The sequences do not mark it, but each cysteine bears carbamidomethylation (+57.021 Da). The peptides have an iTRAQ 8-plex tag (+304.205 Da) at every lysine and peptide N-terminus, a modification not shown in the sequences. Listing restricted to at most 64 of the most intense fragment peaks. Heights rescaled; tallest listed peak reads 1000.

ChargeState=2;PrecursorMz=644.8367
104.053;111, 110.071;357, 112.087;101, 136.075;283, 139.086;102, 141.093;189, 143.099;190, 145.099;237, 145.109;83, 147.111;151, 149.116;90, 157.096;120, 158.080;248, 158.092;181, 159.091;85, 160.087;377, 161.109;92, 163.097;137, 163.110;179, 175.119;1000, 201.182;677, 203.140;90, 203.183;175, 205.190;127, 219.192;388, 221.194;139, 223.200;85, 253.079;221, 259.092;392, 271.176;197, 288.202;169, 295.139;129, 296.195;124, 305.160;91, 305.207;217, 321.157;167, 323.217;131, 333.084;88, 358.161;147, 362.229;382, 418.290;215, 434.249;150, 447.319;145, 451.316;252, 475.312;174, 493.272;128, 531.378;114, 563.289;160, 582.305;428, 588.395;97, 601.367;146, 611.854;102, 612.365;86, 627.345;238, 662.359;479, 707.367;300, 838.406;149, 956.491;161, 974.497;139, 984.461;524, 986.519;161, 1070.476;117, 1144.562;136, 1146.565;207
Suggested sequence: GMVDMIYR - confident, 99%
Modifications: only the fixed ones | Elemental formula: C49[13C]7H93N14[15N]O15S2 | Theoretical neutral mass: 1287.6622 Da | Cleavages seen: 5 of 7 | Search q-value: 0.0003 | From protein: Uncharacterized protein (C7M84_007922, A0A423TB68) | Protein positions: 349-356 | Species: Penaeus vannamei
Ions assigned: 104.053 -> immonium M, 112.087 -> immonium R-NH3, 136.075 -> immonium Y, 158.092 -> y(1)-NH3, 175.119 -> y(1), 321.157 -> y(2)-NH3, 362.229 -> b(1), 493.272 -> b(2), 582.305 -> y(4), 707.367 -> b(4), 838.406 -> b(5)

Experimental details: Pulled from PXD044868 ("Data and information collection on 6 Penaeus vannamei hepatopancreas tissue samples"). Biological source: Penaeus vannamei. The sample: material: hepatopancreas; treatment: white spot syndrome virus infection; time: 12 h post infection. Protease: trypsin. For these measurements the instrument was Q Exactive HF.